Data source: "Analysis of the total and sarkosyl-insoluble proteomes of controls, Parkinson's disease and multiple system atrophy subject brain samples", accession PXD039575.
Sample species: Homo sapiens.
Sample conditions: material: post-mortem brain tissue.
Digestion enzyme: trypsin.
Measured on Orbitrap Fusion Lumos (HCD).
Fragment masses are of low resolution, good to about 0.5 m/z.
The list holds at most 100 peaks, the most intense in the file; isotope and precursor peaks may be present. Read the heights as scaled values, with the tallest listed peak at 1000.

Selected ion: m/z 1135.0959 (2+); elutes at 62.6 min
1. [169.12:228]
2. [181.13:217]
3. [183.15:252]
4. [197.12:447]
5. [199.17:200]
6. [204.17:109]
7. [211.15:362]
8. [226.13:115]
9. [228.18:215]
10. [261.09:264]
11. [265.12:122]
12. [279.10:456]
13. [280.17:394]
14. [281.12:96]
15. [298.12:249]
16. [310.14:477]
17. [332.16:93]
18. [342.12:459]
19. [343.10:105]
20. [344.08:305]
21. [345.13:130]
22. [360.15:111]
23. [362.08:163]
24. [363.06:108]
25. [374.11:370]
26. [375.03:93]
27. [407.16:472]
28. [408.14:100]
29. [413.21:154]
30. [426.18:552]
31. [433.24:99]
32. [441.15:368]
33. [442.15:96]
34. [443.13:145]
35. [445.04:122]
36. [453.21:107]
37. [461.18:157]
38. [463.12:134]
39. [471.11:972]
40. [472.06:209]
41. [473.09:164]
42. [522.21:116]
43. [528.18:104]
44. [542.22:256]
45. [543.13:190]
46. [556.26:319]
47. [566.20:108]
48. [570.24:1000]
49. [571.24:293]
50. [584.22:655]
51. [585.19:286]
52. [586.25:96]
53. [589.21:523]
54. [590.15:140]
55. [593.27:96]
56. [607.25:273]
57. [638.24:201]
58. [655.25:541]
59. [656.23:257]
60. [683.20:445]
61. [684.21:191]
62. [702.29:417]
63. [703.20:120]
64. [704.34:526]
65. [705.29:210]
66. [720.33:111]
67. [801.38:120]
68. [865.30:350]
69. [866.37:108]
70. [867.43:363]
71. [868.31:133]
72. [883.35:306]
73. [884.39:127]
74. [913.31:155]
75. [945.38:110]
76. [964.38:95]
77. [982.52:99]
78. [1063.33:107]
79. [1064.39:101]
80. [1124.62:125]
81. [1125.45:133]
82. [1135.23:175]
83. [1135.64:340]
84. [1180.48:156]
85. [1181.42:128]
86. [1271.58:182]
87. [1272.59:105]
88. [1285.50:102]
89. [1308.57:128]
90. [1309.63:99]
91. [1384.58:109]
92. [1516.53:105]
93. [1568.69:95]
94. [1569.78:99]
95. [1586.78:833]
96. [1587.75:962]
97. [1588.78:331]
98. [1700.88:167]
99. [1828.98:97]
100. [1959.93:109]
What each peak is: 279.10 y2 +PY; 407.16 y3 +K; 607.25 y5 +TV; 704.34 y6 +P; 867.43 y7 +Y; 1124.62 y10 +GSI; 1586.78 y14; 1828.98 y16 +EL; 1959.93 y17 +M; 197.12 b2 +VP; 310.14 b3 +I; 441.15 b4 +M; 570.24 b5 +E; 683.20 b6 +L; 261.09 y2-H2O; 1271.58 b12-H2O; 1384.58 b13-H2O; 169.12 a2; 413.21 a4; 542.22 a5; 408.14 y3 13C; 442.15 b4 13C; 571.24 b5 13C; 684.21 b6 13C; 705.29 y6 13C; 868.31 y7 13C; 1272.59 b12-H2O 13C; 1587.75 y14 13C
Top candidate: VPIMELPTYTGSIYPTVKPY
ID confidence: high
Theoretical neutral mass: 2268.1752 Da | Bond coverage: 11 of 19 | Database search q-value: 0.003 | From protein: A-type potassium channel modulatory protein DPP6 (DPP6, P42658) | Protein positions: 323-342 | Organism: Homo sapiens | Cleavage: one end was not made by the enzyme | Stretches of unproven order: V1-P2, P7-T10, G11-I13, T16-V17, P19-Y20